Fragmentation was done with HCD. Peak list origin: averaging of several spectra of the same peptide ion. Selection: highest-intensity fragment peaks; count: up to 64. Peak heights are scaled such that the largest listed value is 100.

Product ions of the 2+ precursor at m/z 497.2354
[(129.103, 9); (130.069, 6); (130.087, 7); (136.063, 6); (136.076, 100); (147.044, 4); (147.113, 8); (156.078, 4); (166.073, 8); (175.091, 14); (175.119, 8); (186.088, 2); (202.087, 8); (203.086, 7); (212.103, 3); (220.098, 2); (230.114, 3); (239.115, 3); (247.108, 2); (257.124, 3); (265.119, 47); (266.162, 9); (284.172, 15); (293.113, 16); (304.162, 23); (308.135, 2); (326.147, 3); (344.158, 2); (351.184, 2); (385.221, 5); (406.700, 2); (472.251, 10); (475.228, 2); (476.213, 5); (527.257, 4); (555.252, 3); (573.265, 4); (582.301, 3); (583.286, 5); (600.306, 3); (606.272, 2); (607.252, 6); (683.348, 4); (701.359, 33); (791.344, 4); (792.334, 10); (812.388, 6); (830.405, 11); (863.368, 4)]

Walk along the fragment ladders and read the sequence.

Precursor m/z 497.2354 at 2+ works out to 992.456 Da neutral mass.

Series: y; read from: C-terminus; start: water plus a proton (19.018):
y1 147.113: +128.095 = K
y2 284.172: +137.059 = H
y3 385.221: +101.049 = T
y4 472.251: +87.030 = S
y5 600.306: +128.055 = Q
y6 701.359: +101.053 = T
y7 830.405: +129.046 = E
The whole peptide (MH+) lies 163.06 above the last y ion, matching Y

Result: YETQSTHK, 992.456 Da (calculated).

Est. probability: 0.99
Ion assignments: 129.103 = y1-H2O | 130.087 = y1-NH3 | 136.076 = immonium Y | 147.113 = y1 | 212.103 = TQ-H2O internal | 230.114 = TQ internal | 239.115 = TH internal | 265.119 = a2 | 266.162 = y2-H2O | 284.172 = y2 | 293.113 = b2 | 308.135 = STH-H2O internal | 326.147 = STH internal | 351.184 = y6++ | 385.221 = y3 | 406.700 = y7-H2O++ | 472.251 = y4 | 582.301 = y5-H2O | 583.286 = y5-NH3 | 600.306 = y5 | 683.348 = y6-H2O | 701.359 = y6 | 812.388 = y7-H2O | 830.405 = y7